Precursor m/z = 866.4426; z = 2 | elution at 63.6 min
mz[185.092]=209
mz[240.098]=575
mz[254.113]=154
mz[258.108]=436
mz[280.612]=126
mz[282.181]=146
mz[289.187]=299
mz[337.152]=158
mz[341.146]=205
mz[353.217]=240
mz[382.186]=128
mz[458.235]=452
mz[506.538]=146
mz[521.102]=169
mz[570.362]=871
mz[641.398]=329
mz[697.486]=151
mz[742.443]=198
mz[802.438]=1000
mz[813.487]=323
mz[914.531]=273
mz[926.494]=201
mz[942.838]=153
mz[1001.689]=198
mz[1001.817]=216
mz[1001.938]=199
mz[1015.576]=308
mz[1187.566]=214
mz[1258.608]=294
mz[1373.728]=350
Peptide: EQTPSSSTTATAPAIAAK
Probability correct: 0.99
Calculated mass: 1730.8687 Da | From protein: Multidrug resistance protein MdtA-like C-terminal permuted SH3 domain-containing protein (CT2048, Q8KAV3) | Position in protein: 57-74 | Species: Chlorobaculum tepidum | Residues the ladder does not order: E1-Q2, P4-S7, P13-I15, A16-K18
Peaks accounted for:
185.092  int(PS)
240.098  b2-H2O
258.108  b2
282.181  int(PAI)
289.187  y3
341.146  b3-H2O
353.217  int(APAI)
570.362  y6
641.398  y7
742.443  y8
813.487  y9
914.531  y10
1015.576  y11
1373.728  y15

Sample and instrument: Species sampled: Chlorobaculum tepidum TLS. Experimental condition: material: whole cell lysate; time: 40 hours post incubation. Protein digestion was performed with trypsin. Peptide fragmentation: HCD.